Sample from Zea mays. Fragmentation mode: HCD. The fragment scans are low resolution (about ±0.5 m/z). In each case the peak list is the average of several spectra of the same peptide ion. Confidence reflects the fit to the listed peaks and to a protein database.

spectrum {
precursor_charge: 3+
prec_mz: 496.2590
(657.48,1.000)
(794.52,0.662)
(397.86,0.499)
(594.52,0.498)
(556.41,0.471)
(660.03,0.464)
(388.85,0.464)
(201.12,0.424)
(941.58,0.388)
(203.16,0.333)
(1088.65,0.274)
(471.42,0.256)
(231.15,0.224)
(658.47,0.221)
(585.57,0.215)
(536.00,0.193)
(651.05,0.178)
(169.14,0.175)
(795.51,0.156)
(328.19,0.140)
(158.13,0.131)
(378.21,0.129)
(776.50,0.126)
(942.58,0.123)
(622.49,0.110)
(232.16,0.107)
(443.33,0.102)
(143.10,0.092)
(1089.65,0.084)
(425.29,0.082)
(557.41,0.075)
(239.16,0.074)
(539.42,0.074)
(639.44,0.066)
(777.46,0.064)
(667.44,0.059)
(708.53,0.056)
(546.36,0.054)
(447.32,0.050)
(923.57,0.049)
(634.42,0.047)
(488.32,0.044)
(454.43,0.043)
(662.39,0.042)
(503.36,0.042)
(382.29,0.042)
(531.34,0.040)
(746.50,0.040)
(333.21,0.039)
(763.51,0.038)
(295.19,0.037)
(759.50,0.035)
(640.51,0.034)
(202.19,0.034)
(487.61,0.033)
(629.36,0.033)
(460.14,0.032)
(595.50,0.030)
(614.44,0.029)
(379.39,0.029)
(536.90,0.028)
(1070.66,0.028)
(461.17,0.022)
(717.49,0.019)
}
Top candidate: APMVFFHTNPLGR [confident, 99%]
Mods: none
Intensity explained: 74%
Annotation: 158.13 (y1-NH3), 169.14 (b2), 328.19 (y3-NH3), 388.85 (y7-H2O^2), 397.86 (y7^2), 425.29 (y4-NH3), 471.42 (y8^2), 536.00 (y9-H2O^2), 539.42 (y5-NH3), 546.36 (b5), 556.41 (y5), 557.41 (y5 M+1), 585.57 (y10-H2O^2), 594.52 (y10^2), 639.44 (y6-H2O), 640.51 (y6-H2O M+1), 651.05 (y11-H2O^2), 657.48 (y6), 658.47 (y6 M+1), 660.03 (y11^2), 708.53 (y12^2), 776.50 (y7-H2O), 794.52 (y7), 795.51 (y7 M+1), 923.57 (y8-H2O), 941.58 (y8), 942.58 (y8 M+1), 1070.66 (y9-H2O), 1088.65 (y9), 1089.65 (y9 M+1)